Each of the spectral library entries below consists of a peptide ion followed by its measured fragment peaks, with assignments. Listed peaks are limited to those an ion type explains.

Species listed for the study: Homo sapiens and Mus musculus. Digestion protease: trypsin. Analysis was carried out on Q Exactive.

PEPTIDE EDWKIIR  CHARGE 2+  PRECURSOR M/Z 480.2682
84.0446 / 155 = imm. E-H2O
84.0811 / 505 = imm. K-NH3
86.0967 / 890 = imm. L/I
102.0551 / 183 = a1
112.0873 / 63 = imm. R-NH3
158.0920 / 61 = y1-NH3
159.0913 / 999 = imm. W
175.1187 / 416 = y1
217.0816 / 61 = a2
227.0653 / 89 = b2-H2O
288.2021 / 314 = y2
315.1799 / 72 = internal WK
349.7202 / 76 = y5-NH3^2+
358.2334 / 358 = y5^2+
401.2866 / 668 = y3
415.7469 / 104 = y6^2+
471.2631 / 470 = prec-H2O^2+
529.3815 / 479 = y4
654.3240 / 73 = b5-H2O
715.4588 / 130 = y5
Estimated confidence: probable